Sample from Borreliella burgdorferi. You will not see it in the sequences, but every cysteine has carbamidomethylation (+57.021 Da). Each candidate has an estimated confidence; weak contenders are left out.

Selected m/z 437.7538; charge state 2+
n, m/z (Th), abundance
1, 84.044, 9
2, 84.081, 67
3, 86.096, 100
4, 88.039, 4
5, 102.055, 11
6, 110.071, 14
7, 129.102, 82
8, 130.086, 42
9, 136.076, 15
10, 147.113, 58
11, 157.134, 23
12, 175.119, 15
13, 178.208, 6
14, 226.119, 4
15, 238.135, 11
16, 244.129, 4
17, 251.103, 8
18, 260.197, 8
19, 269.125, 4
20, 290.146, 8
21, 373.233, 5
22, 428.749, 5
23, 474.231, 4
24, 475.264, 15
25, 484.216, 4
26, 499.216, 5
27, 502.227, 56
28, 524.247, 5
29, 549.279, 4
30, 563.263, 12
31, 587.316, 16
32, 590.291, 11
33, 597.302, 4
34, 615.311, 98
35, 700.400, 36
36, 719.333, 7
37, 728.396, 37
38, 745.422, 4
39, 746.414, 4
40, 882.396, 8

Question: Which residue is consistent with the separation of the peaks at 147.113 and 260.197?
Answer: The separation is 113.084, consistent with leucine or isoleucine (L/I) at residue mass 113.084.

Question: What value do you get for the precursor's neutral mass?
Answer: 873.493 Da, from (m/z − 1.00728) × 2.

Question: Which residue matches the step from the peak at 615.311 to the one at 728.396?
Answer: The match is leucine or isoleucine (L/I): gap 113.085, residue mass 113.084.

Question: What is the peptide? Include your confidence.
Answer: KN(+0.98)NKELK - 90%; or KNN(+0.98)KELK - 5%

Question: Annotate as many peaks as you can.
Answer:
  84.044 E-H2O immonium
  84.081 K-NH3 immonium
  86.096 L/I immonium
  102.055 E immonium
  129.102 y1-H2O
  130.086 y1-NH3
  147.113 y1
  226.119 b2-H2O
  244.129 b2
  260.197 y2
  428.749 prec-H2O^2+
  587.316 a5
  597.302 b5-H2O
  615.311 b5
  700.400 a6
  728.396 b6

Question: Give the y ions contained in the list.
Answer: y1 and y2.

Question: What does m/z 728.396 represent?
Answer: Peak m/z 728.396 -> b6: the first 6 residues (KNNKEL), charge 1+.

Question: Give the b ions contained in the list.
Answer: b2, b5 and b6.

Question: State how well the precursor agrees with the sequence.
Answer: By calculation the m/z is 437.7533, which means an error of +1.2 ppm.